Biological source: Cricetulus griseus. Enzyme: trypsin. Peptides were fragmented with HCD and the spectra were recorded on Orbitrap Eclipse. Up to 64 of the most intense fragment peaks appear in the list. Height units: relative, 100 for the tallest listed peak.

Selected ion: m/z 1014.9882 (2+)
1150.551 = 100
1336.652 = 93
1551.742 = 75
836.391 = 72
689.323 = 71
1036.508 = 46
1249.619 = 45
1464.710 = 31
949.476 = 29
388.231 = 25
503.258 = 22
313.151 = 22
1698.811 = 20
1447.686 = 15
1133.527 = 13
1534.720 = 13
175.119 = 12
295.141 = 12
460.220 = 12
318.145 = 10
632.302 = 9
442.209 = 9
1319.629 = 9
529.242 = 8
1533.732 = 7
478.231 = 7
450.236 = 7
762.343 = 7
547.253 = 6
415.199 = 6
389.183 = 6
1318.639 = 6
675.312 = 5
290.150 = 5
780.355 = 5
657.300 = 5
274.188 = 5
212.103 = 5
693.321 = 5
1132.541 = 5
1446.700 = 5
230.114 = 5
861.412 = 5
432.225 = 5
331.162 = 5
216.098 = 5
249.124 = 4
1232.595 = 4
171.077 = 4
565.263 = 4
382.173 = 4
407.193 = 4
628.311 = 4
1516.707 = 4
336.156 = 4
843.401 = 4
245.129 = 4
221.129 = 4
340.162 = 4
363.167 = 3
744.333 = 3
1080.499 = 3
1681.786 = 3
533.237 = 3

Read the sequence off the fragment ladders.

Precursor at m/z 1014.9882 and 2+, hence neutral mass 2027.962 Da.

From a start of water plus a proton (19.018), the y ions read from the C-terminal end:
y1 175.119: +156.101 = R
y2 274.188: +99.069 = V
y3 388.231: +114.043 = N
y4 503.258: +115.027 = D
y5 632.302: +129.044 = E
y6 689.323: +57.021 = G
y7 836.391: +147.068 = F
y8 949.476: +113.085 = L/I
y9 1036.508: +87.032 = S
y10 1150.551: +114.043 = N
y11 1249.619: +99.068 = V
y12 1336.652: +87.033 = S
y13 1464.710: +128.058 = Q
y14 1551.742: +87.032 = S
y15 1698.811: +147.069 = F
Whole peptide (MH+) minus the last y ion: 330.16 = a gap of unknown composition

b ladder, starting at 1.007 for a proton, read from the N-terminus:
b ion 230.114: +229.107 = perhaps Q + T (order unknown)
b ion 331.162: +101.048 = T
b ion 478.231: +147.069 = F
b ion 565.263: +87.032 = S
b ion 693.321: +128.058 = Q
b ion 780.355: +87.034 = S
b ion 1080.499: +300.144 = a gap of unknown composition

These steps get as far as <gap 229.107>TFSQSVNSLFGEDNVR, leaving the gaps open. Leu and Ile weigh the same, so both are written L.

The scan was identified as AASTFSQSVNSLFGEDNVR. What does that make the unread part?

229.107 Da is AAS, whose residues add up to 229.106.
Its calculated mass is 2027.955 Da, and the precursor gives 2027.962.

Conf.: 99%
Assignments:
  175.119 y1
  212.103 b3-H2O
  216.098 int(SQ)
  221.129 int(TF-CO)
  230.114 b3
  249.124 int(TF)
  274.188 y2
  313.151 b4-H2O
  318.145 int(STF-H2O)
  331.162 b4
  336.156 int(STF)
  363.167 int(FSQ)
  388.231 y3
  407.193 int(ASTF)
  450.236 a5
  460.220 b5-H2O
  478.231 b5
  503.258 y4
  547.253 b6-H2O
  565.263 b6
  632.302 y5
  675.312 b7-H2O
  689.323 y6
  693.321 b7
  762.343 b8-H2O
  780.355 b8
  836.391 y7
  861.412 b9-H2O
  949.476 y8
  1036.508 y9
  1080.499 b11
  1132.541 y10-H2O
  1133.527 y10-NH3
  1150.551 y10
  1232.595 y11-NH3
  1249.619 y11
  1318.639 y12-H2O
  1319.629 y12-NH3
  1336.652 y12
  1446.700 y13-H2O
  1447.686 y13-NH3
  1464.710 y13
  1533.732 y14-H2O
  1534.720 y14-NH3
  1551.742 y14
  1681.786 y15-NH3
  1698.811 y15